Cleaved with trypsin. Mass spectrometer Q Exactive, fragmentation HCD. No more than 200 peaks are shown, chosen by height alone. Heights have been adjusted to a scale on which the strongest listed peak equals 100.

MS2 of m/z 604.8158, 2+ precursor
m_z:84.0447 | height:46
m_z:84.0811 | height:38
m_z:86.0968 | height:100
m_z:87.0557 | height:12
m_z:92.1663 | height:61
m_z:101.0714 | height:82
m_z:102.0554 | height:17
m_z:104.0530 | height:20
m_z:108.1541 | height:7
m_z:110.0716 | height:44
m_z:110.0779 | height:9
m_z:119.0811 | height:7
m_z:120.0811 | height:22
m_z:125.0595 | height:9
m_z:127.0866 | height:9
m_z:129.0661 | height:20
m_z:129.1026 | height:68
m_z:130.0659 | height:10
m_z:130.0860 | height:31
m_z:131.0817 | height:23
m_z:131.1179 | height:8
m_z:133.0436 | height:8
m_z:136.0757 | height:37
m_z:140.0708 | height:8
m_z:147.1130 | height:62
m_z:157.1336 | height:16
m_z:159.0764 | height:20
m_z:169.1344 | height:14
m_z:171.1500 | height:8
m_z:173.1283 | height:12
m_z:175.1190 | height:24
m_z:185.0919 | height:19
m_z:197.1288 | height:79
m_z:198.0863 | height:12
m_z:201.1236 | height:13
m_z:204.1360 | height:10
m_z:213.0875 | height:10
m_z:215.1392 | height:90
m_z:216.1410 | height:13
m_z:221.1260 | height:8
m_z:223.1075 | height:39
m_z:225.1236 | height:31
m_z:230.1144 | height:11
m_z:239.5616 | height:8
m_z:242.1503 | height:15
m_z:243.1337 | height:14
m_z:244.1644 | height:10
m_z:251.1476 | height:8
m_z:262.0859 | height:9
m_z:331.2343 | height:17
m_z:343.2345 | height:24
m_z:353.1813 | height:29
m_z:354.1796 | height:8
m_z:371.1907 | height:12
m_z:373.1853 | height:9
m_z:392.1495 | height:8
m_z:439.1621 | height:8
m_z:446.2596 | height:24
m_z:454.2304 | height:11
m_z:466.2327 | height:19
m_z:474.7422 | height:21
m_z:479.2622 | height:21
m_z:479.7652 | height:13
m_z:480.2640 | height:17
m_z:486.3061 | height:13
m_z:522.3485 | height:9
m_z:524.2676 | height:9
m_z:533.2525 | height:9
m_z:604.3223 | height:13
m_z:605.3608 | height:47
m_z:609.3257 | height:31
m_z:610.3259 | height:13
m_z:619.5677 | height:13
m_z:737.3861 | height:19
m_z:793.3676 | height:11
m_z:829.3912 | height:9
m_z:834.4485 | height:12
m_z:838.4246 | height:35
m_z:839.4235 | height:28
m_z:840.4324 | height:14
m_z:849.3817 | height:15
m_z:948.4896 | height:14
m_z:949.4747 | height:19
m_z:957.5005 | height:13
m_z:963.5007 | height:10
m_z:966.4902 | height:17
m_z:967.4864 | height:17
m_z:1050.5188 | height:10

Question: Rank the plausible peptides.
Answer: ELQTQYDALK [99%]

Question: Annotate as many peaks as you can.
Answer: 84.0447 -> Imm-E-H2O, 84.0811 -> Imm-K-NH3, 86.0968 -> Imm-L/I, 101.0714 -> Imm-Q, 102.0554 -> a1, 129.1026 -> y1-H2O, 130.0860 -> y1-NH3, 136.0757 -> Imm-Y, 147.1130 -> y1, 215.1392 -> a2, 216.1410 -> a2 iso1, 225.1236 -> b2-H2O, 243.1337 -> b2, 331.2343 -> y3, 353.1813 -> b3-H2O, 371.1907 -> b3, 446.2596 -> y4, 454.2304 -> b4-H2O, 474.7422 -> y8-H2O 2+, 609.3257 -> y5, 610.3259 -> y5 iso1, 737.3861 -> y6, 838.4246 -> y7, 839.4235 -> y7 iso1, 840.4324 -> y7 iso2, 948.4896 -> y8-H2O, 949.4747 -> y8-NH3, 966.4902 -> y8, 967.4864 -> y8 iso1